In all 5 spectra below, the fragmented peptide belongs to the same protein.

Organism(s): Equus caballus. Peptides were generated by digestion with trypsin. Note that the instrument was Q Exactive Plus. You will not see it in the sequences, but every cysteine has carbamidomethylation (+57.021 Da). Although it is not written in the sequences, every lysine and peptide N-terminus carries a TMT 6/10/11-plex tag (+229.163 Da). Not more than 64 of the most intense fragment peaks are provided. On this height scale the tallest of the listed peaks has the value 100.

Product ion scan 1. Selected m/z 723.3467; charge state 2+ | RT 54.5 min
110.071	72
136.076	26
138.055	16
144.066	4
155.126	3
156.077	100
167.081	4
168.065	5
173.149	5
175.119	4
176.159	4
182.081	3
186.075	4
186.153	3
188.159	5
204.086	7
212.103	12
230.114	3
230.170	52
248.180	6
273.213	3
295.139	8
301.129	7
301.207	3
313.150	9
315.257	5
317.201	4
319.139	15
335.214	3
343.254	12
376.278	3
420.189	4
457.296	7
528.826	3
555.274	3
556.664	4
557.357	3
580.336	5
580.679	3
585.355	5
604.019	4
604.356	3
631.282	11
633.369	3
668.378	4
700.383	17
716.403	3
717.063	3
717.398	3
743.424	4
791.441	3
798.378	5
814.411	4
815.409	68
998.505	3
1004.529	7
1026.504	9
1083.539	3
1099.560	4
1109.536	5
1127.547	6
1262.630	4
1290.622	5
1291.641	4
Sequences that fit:
  LNQDDPNTYH | very high
Explained peaks: 110.071 -> Imm-H; 136.076 -> Imm-Y; 156.077 -> y1; 212.103 -> internal-PN; 230.170 -> intact tag; 295.139 -> internal-PNT-H2O; 301.129 -> y2-H2O; 313.150 -> internal-PNT; 315.257 -> a1; 319.139 -> y2; 343.254 -> b1; 420.189 -> y3; 457.296 -> b2; 557.357 -> a3; 585.355 -> b3; 631.282 -> y5; 700.383 -> b4; 798.378 -> b5-NH3; 815.409 -> b5; 998.505 -> a7; 1026.504 -> b7; 1099.560 -> a8; 1109.536 -> b8-H2O; 1127.547 -> b8; 1290.622 -> b9

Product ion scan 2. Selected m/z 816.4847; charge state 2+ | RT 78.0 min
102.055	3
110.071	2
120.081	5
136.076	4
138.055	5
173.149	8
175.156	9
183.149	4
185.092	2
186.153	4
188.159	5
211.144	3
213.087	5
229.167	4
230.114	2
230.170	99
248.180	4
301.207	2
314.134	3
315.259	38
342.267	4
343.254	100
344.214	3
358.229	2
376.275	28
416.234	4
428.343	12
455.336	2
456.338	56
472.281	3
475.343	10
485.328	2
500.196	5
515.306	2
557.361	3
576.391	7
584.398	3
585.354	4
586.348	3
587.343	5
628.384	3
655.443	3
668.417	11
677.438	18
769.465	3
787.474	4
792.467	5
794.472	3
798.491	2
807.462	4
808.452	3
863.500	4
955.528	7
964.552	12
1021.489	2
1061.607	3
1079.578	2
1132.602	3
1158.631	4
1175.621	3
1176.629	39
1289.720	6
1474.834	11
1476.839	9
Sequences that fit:
  LIPDTADTTVK | very high
Explained peaks: 183.149 -> internal-IP-CO; 185.092 -> internal-PD-CO; 211.144 -> internal-IP; 213.087 -> internal-PD; 230.170 -> intact tag; 314.134 -> internal-PDT; 315.259 -> a1; 343.254 -> b1; 376.275 -> y1; 428.343 -> a2; 456.338 -> b2; 475.343 -> y2; 500.196 -> internal-PDTAD; 576.391 -> y3; 668.417 -> b4; 677.438 -> y4; 769.465 -> b5; 792.467 -> y5; 863.500 -> y6; 955.528 -> b7; 964.552 -> y7; 1079.578 -> y8; 1176.629 -> y9; 1289.720 -> y10

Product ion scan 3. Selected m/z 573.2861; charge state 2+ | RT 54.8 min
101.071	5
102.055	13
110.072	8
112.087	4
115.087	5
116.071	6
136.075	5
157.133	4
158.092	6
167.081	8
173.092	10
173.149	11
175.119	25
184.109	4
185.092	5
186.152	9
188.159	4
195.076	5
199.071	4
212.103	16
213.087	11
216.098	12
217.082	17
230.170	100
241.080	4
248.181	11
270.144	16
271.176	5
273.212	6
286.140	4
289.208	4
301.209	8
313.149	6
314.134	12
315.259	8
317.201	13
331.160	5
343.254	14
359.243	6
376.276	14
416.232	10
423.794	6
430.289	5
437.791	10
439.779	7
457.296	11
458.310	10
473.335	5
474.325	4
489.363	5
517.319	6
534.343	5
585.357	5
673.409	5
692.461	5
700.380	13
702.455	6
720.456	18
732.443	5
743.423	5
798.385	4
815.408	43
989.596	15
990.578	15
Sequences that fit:
  LNQDDPNT | very high
Explained peaks: 101.071 -> Imm-Q; 102.055 -> y1-H2O; 216.098 -> y2-H2O; 217.082 -> y2-NH3; 230.170 -> intact tag; 313.149 -> y3-H2O; 314.134 -> y3-NH3; 315.259 -> a1; 331.160 -> y3; 343.254 -> b1; 457.296 -> b2; 585.357 -> b3; 700.380 -> b4; 798.385 -> b5-NH3; 815.408 -> b5

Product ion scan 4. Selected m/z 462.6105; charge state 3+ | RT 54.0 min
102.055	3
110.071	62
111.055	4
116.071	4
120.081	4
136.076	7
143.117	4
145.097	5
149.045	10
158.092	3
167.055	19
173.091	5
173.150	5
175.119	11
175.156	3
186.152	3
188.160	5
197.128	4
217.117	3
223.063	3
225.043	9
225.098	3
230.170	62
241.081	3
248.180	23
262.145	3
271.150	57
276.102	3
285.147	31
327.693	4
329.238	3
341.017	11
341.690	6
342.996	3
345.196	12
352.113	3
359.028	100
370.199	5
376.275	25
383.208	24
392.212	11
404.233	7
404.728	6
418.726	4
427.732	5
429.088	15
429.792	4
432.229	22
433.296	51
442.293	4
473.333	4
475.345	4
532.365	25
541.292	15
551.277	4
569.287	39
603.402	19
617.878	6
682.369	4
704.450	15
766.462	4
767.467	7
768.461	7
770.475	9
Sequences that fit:
  DSHLTAVGK | very high
Explained peaks: 110.071 -> Imm-H; 145.097 -> internal-TA-CO; 173.091 -> internal-TA; 225.098 -> internal-SH; 230.170 -> intact tag; 285.147 -> b3(2+); 341.690 -> b4(2+); 345.196 -> b1; 376.275 -> y1; 383.208 -> b5-H2O(2+); 392.212 -> b5(2+); 404.233 -> a2; 418.726 -> b6-H2O(2+); 427.732 -> b6(2+); 432.229 -> b2; 433.296 -> y2; 532.365 -> y3; 541.292 -> a3; 551.277 -> b3-H2O; 569.287 -> b3; 603.402 -> y4; 682.369 -> b4; 704.450 -> y5

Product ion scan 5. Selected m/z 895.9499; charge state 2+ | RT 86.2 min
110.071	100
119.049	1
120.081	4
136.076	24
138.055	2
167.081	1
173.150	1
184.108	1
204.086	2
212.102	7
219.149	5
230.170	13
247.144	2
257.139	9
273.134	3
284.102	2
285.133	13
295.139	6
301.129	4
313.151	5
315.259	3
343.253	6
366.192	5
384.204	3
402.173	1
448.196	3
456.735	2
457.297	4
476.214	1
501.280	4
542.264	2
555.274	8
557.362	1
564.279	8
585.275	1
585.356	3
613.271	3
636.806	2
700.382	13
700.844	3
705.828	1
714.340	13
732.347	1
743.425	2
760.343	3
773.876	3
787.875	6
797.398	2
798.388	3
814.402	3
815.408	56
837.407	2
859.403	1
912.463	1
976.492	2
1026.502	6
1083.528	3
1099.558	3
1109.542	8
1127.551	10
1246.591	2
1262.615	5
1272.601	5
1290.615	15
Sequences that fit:
  LNQDDPNTYHFVV | very high
Explained peaks: 110.071 -> Imm-H; 120.081 -> Imm-F; 136.076 -> Imm-Y; 184.108 -> internal-PN-CO; 212.102 -> internal-PN; 219.149 -> internal-FV-CO; 230.170 -> intact tag; 247.144 -> internal-FV; 257.139 -> internal-HF-CO; 273.134 -> internal-YH-CO; 285.133 -> internal-HF; 295.139 -> internal-PNT-H2O; 301.129 -> internal-YH; 313.151 -> internal-PNT; 315.259 -> a1; 343.253 -> b1; 384.204 -> internal-HFV; 448.196 -> internal-YHF; 457.297 -> b2; 476.214 -> internal-PNTY; 501.280 -> y4; 557.362 -> a3; 585.356 -> b3; 613.271 -> internal-PNTYH; 700.382 -> b4; 705.828 -> b10-NH3(2+); 714.340 -> b10(2+); 760.343 -> internal-PNTYHF; 787.875 -> b11(2+); 797.398 -> b5-H2O; 798.388 -> b5-NH3; 815.408 -> b5; 837.407 -> b12(2+); 912.463 -> b6; 976.492 -> y8; 1026.502 -> b7; 1099.558 -> a8; 1109.542 -> b8-H2O; 1127.551 -> b8; 1262.615 -> a9; 1272.601 -> b9-H2O; 1290.615 -> b9

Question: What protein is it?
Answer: Deoxyribonuclease-1 (DNASE1, Q4AEE3).

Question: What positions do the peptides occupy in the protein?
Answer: DSHLTAVGK (64-72), LNQDDPNT (77-84), LNQDDPNTYH (77-86), LNQDDPNTYHFVV (77-89), LIPDTADTTVK (217-227).

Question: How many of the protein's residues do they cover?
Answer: Coverage: 33 of 282 residues, 12%.